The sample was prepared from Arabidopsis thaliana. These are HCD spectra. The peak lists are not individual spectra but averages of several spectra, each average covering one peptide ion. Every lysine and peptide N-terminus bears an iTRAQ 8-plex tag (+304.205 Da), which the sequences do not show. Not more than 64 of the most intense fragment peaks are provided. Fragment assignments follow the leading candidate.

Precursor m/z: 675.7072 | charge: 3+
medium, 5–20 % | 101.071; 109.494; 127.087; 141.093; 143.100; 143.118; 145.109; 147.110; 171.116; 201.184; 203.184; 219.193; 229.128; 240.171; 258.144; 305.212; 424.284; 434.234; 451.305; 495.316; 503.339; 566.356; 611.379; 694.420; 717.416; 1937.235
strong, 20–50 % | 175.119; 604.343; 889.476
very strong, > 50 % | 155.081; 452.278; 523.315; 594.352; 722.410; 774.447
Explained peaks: 175.12 is y1 +R, 434.23 is y4 +STA, 604.34 is y6 +GL, 717.42 is y7 +L, 774.45 is y8 +G, 889.48 is y9 +N(deam), 452.28 is b1 +F, 523.32 is b2 +A, 594.35 is b3 +A, 722.41 is b4 +Q, 229.13 is y2-NH3, 424.28 is a1, 495.32 is a2, 566.36 is a3, 694.42 is a4, 127.09 is internal PG-CO, 143.12 is internal GL-CO, 155.08 is internal PG, 171.12 is internal GL, 258.14 is internal GLS, 101.07 is immonium Q, 305.21 is whole tag
Shortlist:
- FAAQFPGLN(deam)GLGLSTAR (prob. 99%)
Modified residues: deamidation on N9 | Explained intensity: 83% | Backbone bonds with an ion: 10 of 16 | Source protein: Germin-like protein subfamily 3 member 1 (GLP1, P94040) | Protein positions: 72-88 | Species: Arabidopsis thaliana | Order taken from the database: F5-L8, G12-L13, S14-A16